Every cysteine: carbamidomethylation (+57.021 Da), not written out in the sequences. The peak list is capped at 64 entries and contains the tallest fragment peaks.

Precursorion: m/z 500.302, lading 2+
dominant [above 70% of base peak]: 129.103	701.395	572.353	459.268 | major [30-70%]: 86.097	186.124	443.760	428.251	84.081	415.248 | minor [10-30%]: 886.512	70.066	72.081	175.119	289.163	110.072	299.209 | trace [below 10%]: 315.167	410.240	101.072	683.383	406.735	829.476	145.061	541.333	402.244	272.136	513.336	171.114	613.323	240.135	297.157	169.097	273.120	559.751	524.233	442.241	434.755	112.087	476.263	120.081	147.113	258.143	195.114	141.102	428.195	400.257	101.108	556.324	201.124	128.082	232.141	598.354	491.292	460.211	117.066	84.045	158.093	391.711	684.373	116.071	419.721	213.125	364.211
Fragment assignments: y7+ at 701.395 | y6+ at 572.353 | y5+ at 459.268 | immonium L/I at 86.097 | internal-GK at 186.124 | y9++ at 443.760 | b4+ at 428.251 | immonium K-NH3 at 84.081 | y8++ at 415.248 | y9+ at 886.512 | y1+ at 175.119 | y3+ at 289.163 | b3+ at 299.209 | internal-GKE at 315.167 | b4-H2O+ at 410.240 | y7-H2O+ at 683.383 | y8-NH3++ at 406.735 | b5+ at 541.333 | y4+ at 402.244 | y3-NH3+ at 272.136 | a5+ at 513.336 | b2+ at 171.114 | internal-KE-H2O at 240.135 | internal-GKE-H2O at 297.157 | y5-NH3+ at 442.241 | y9-H2O++ at 434.755 | immonium R-NH3 at 112.087 | internal-KE at 258.143 | a4+ at 400.257 | immonium K at 101.108 | y2+ at 232.141 | b6+ at 598.354 | precursor-H2O++ at 491.292 | immonium E-H2O at 84.045 | y1-NH3+ at 158.093 | y7-NH3+ at 684.373
Interpretation: IGKEIGLGGR, probability 99%
Mods: none | Explained intensity: 75% | Source protein: Pyruvate:ferredoxin oxidoreductase (nifJ, B0MBA7) | Residues: 544-553 | Protein's organism: Anaerostipes caccae | Precursor neutral mass: 998.589 Da | Order taken from the database: none

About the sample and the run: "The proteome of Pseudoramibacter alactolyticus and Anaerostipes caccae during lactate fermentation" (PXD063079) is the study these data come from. The study's record names Anaerostipes caccae and Pseudoramibacter alactolyticus. Recorded for this sample: material: cells; time: mid-exponential phase. The digesting enzyme was trypsin. The peptide ions were fragmented by HCD; the mass spectrometer was Q Exactive.